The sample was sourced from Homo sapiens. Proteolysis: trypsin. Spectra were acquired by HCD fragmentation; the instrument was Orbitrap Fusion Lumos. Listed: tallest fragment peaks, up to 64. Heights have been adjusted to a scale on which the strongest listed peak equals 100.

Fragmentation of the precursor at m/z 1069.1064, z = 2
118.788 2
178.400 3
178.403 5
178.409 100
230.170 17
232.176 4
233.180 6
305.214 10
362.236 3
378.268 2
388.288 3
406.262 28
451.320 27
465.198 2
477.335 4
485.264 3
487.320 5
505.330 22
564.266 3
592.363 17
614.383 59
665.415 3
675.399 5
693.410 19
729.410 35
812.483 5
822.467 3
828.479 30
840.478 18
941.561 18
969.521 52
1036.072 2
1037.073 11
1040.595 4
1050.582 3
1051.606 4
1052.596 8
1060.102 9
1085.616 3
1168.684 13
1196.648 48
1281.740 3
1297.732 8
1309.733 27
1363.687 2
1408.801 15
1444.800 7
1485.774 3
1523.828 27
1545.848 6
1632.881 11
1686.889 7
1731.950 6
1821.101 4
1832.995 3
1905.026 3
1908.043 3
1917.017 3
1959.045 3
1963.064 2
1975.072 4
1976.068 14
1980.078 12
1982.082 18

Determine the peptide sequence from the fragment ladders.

Neutral mass 2136.198 Da (precursor m/z 1069.1064, 2+).

We read the y series from the C-terminus, starting from water plus a proton (19.018):
y1 451.320: +432.302 = K(+304.21)
y2 614.383: +163.063 = Y
y3 729.410: +115.027 = D
y4 828.479: +99.069 = V
y5 941.561: +113.082 = L/I
y7 1168.684: +227.123 = possibly A + R, or L/I + N, or Q + V
y8 1297.732: +129.048 = E
y9 1444.800: +147.068 = F
y10 1545.848: +101.048 = T
y11 1632.881: +87.033 = S
y12 1731.950: +99.069 = V
From the final y ion to the full peptide (MH+): 405.26 = T with the terminal +304.21

From the N-terminus, the b series, with one proton (1.007) as its origin:
b1 406.262: +405.255 = T with the terminal +304.21
b2 505.330: +99.068 = V
b3 592.363: +87.033 = S
b4 693.410: +101.047 = T
b5 840.478: +147.068 = F
b6 969.521: +129.043 = E
b8 1196.648: +227.127 = possibly A + R, or L/I + N, or Q + V
b9 1309.733: +113.085 = L/I
b10 1408.801: +99.068 = V
b11 1523.828: +115.027 = D
b12 1686.889: +163.061 = Y
What is left from the last b ion to MH+ less water: 432.31 = K(+304.21)

These steps get as far as [+304.2071]-TVSTFE[227.127]LVDYK[+304.2071], leaving the gaps open. L is written for L/I.

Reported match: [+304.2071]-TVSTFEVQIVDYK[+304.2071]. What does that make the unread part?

Gap 227.127 -> VQ (227.127)
Total: 2136.196 Da calculated, 2136.198 Da from the precursor.

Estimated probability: 0.99
Annotation: y1 = 451.320, y2 = 614.383, y3 = 729.410, y4 = 828.479, y5 = 941.561, y7 = 1168.684, y8 = 1297.732, y9 = 1444.800, y10 = 1545.848, y11 = 1632.881, y12 = 1731.950, b1 = 406.262, b2 = 505.330, b3 = 592.363, b4 = 693.410, b5 = 840.478, b6 = 969.521, b8 = 1196.648, b9 = 1309.733, b10 = 1408.801, b11 = 1523.828, b12 = 1686.889, y6-18 = 1051.606, y6-17 = 1052.596, b2-18 = 487.320, b4-18 = 675.399, b5-18 = 822.467, b7-18 = 1050.582, a1 = 378.268, a2 = 477.335, a4 = 665.415, a5 = 812.483, a9 = 1281.740, precursor-18^2 = 1060.102, internal STFE = 465.198, cleaved tag = 305.214